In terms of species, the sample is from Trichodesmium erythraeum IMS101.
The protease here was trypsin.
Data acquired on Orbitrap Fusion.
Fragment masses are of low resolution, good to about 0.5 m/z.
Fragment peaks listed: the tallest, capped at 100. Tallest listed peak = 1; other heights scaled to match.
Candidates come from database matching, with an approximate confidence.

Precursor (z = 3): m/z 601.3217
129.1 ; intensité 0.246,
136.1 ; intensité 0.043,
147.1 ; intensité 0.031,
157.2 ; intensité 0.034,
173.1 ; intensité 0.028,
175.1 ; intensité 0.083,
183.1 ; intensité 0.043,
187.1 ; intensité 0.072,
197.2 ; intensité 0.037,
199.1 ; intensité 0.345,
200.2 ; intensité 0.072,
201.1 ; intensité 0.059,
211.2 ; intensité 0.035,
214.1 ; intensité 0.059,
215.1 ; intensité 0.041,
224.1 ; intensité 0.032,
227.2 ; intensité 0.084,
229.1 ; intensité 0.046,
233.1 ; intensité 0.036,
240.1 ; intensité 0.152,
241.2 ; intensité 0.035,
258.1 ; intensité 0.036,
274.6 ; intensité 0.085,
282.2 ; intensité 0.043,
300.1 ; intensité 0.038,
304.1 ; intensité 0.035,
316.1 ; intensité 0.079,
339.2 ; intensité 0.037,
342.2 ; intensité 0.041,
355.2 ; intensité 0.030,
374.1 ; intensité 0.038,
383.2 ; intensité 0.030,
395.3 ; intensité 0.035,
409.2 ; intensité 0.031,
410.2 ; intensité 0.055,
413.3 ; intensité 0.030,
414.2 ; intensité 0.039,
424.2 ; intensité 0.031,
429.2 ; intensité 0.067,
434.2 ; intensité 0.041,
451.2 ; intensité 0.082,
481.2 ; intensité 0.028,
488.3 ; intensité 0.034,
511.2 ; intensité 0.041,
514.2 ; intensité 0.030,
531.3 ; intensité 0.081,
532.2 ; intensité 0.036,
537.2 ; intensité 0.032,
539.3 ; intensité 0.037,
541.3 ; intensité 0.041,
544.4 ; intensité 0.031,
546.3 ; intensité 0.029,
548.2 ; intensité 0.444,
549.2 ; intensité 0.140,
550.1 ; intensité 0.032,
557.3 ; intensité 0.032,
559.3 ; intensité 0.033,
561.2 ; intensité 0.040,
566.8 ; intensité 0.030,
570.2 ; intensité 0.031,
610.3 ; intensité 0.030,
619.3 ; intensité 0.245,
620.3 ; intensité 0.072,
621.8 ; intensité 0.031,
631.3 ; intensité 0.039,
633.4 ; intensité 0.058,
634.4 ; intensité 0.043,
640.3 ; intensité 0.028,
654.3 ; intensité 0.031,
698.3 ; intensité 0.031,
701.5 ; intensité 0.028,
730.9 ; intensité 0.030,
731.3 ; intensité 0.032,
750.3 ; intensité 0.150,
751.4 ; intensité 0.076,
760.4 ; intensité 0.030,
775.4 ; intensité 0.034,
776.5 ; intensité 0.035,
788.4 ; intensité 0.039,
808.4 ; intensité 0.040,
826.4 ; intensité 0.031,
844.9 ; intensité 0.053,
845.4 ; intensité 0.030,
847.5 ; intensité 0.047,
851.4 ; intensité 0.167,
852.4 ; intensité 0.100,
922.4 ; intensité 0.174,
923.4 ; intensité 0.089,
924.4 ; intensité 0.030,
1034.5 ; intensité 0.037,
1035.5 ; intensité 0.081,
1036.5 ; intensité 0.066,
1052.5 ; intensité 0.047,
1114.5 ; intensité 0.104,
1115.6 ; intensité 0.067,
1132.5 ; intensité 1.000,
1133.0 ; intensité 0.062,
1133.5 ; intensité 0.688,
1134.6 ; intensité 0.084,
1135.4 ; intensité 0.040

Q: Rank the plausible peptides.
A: ILDAEKPLATMAPFER [very strong, 99%]

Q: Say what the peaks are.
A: 175.1 is y1+ +R | 304.1 is y2+ +E | 451.2 is y3+ +F | 548.2 is y4+ +P | 274.6 is y4++ | 619.3 is y5+ +A | 750.3 is y6+ +M | 851.4 is y7+ +T | 922.4 is y8+ +A | 1035.5 is y9+ +L | 1132.5 is y10+ +P | 566.8 is y10++ | 730.9 is y13++ +AEK | 788.4 is y14++ +D | 844.9 is y15++ +L | 227.2 is b2+ +IL | 342.2 is b3+ +D | 1052.5 is b10+ | 531.3 is y4-NH3+ | 199.1 is a2+ | 532.2 is y4-NH3+ isotope | 549.2 is y4+ isotope | 620.3 is y5+ isotope | 751.4 is y6+ isotope | 852.4 is y7+ isotope | 923.4 is y8+ isotope | 1036.5 is y9+ isotope

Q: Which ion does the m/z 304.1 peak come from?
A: m/z 304.1 represents y2+, namely the last 2 residues (ER), charge 1+.